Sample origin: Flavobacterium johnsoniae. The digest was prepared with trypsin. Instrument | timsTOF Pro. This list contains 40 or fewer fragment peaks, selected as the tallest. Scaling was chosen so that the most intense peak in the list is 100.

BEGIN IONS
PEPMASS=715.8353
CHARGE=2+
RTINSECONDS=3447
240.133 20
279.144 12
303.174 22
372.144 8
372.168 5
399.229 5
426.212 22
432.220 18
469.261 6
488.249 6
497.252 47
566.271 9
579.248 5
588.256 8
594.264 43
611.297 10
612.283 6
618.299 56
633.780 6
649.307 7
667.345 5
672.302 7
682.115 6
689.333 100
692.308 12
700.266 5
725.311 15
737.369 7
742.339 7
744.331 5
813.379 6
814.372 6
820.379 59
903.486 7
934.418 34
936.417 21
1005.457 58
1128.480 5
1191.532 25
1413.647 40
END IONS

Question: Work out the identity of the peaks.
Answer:
303.174 → y2
432.220 → y3
618.299 → y4
689.333 → y5
820.379 → y6
934.418 → y7
1005.457 → y8
1191.532 → y9
240.133 → b2
426.212 → b3
497.252 → b4
611.297 → b5
742.339 → b6
813.379 → b7
1128.480 → b9
672.302 → y5-NH3
594.264 → b5-NH3
725.311 → b6-NH3
372.168 → internal WAN

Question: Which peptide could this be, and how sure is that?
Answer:
* [Gln->pyro-Glu]-QKWANMAWEQR: firm

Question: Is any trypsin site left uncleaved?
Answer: The peptide has 1, after K2.

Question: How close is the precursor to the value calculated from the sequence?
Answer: The calculated m/z comes out at 715.8353, for an error of 0.0 ppm.